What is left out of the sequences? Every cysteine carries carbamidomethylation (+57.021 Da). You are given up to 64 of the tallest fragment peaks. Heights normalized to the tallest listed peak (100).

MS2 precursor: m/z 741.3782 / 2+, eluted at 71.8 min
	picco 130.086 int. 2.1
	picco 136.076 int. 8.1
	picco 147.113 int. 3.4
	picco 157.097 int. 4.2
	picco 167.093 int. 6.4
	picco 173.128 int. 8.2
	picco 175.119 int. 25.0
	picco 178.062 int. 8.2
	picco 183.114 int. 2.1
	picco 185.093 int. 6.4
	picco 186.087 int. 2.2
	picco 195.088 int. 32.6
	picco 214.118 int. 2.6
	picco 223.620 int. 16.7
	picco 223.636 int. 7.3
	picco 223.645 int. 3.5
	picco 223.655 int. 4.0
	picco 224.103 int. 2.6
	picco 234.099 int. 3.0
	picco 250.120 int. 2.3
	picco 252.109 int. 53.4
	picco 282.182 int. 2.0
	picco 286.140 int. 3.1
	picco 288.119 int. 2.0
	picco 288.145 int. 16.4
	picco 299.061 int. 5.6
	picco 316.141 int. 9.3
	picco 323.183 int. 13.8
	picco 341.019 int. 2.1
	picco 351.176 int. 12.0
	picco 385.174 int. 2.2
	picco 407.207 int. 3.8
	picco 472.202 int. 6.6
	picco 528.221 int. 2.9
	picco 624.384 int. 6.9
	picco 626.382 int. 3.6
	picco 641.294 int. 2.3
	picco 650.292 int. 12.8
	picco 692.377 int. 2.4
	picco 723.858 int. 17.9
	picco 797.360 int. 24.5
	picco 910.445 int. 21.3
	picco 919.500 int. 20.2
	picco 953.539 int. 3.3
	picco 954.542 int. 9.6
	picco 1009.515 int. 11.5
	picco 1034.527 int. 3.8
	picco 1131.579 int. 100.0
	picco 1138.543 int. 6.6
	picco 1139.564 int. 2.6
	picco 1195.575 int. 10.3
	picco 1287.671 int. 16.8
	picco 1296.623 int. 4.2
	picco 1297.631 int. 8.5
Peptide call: GHGVPDLNFAIADR, probability 0.99
Formula: C65H100N20O20 | Theoretical neutral mass: 1480.7423 Da | Precursor mass error: -0.3 ppm | Intensity explained: 51% | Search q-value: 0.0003 | Protein match: Aminotransferase ybdL (KK1_035474, A0A151RKK4) | Protein's organism: Cajanus cajan
Interpreted peaks:
	picco 130.086 int. 2.1 ?
	picco 136.076 int. 8.1 ?
	picco 147.113 int. 3.4 ?
	picco 157.097 int. 4.2 internal GV
	picco 167.093 int. 6.4 a2
	picco 173.128 int. 8.2 ?
	picco 175.119 int. 25.0 y1
	picco 178.062 int. 8.2 ?
	picco 183.114 int. 2.1 ?
	picco 185.093 int. 6.4 ?
	picco 186.087 int. 2.2 ?
	picco 195.088 int. 32.6 b2
	picco 214.118 int. 2.6 ?
	picco 223.620 int. 16.7 ?
	picco 223.636 int. 7.3 ?
	picco 223.645 int. 3.5 ?
	picco 223.655 int. 4.0 ?
	picco 224.103 int. 2.6 ?
	picco 234.099 int. 3.0 b3-H2O
	picco 250.120 int. 2.3 ?
	picco 252.109 int. 53.4 b3
	picco 282.182 int. 2.0 ?
	picco 286.140 int. 3.1 ?
	picco 288.119 int. 2.0 ?
	picco 288.145 int. 16.4 ?
	picco 299.061 int. 5.6 ?
	picco 316.141 int. 9.3 ?
	picco 323.183 int. 13.8 a4
	picco 341.019 int. 2.1 ?
	picco 351.176 int. 12.0 b4
	picco 385.174 int. 2.2 ?
	picco 407.207 int. 3.8 ?
	picco 472.202 int. 6.6 ?
	picco 528.221 int. 2.9 ?
	picco 624.384 int. 6.9 ?
	picco 626.382 int. 3.6 ?
	picco 641.294 int. 2.3 ?
	picco 650.292 int. 12.8 ?
	picco 692.377 int. 2.4 y6
	picco 723.858 int. 17.9 ?
	picco 797.360 int. 24.5 ?
	picco 910.445 int. 21.3 ?
	picco 919.500 int. 20.2 y8
	picco 953.539 int. 3.3 ?
	picco 954.542 int. 9.6 ?
	picco 1009.515 int. 11.5 ?
	picco 1034.527 int. 3.8 y9
	picco 1131.579 int. 100.0 y10
	picco 1138.543 int. 6.6 ?
	picco 1139.564 int. 2.6 ?
	picco 1195.575 int. 10.3 ?
	picco 1287.671 int. 16.8 y12
	picco 1296.623 int. 4.2 ?
	picco 1297.631 int. 8.5 ?
Looks chimeric with: SPTGEVIFGGETMR/2 at m/z 740.86, with b2 185.093, b3 286.140, y3 407.207, b5 472.202, y6 650.292, y7 797.360, y8 910.445, y9 1009.515, y11 1195.575, y12 1296.623

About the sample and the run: Species: Cajanus cajan. Experimental condition: material: leaf. Protein cleavage by trypsin. Note that the instrument was Q Exactive HF.